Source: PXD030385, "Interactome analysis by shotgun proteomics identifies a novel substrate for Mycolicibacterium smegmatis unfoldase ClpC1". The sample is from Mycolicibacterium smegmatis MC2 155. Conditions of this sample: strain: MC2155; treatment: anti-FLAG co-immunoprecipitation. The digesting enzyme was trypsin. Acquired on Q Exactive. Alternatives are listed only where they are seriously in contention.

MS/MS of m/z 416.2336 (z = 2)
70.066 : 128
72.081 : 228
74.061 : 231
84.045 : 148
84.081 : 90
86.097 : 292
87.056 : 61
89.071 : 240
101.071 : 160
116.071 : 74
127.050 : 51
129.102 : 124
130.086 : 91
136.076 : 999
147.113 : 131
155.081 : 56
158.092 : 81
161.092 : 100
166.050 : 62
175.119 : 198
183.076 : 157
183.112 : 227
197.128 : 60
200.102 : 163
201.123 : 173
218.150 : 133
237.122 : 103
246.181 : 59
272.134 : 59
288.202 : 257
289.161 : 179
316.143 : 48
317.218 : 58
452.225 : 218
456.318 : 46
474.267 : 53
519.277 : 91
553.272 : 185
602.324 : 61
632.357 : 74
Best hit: AQISDVAK
How sure: 99%
Modified residues: none
Calculated monoisotopic mass: 830.4498 Da
Bond coverage: 5 of 7
Protein match: MaoC-like dehydratase (MSMEI_2149, I7G7I0)
Species: Mycolicibacterium smegmatis
Precursor neutral mass: 830.453 Da
Residues whose order the peaks leave open: A1-Q2, S4-D5
What each peak is: 86.10 -> Imm-L/I, 72.08 -> Imm-V, 201.12 -> y2-17, 200.10 -> b2, 101.07 -> Imm-Q, 183.08 -> b2-17, 84.05 -> Imm-Q-17, 218.15 -> y2, 147.11 -> y1, 129.10 -> y1-18, 519.28 -> y5, 130.09 -> y1-17, 84.08 -> Imm-K-17, 632.36 -> y6, 317.22 -> y3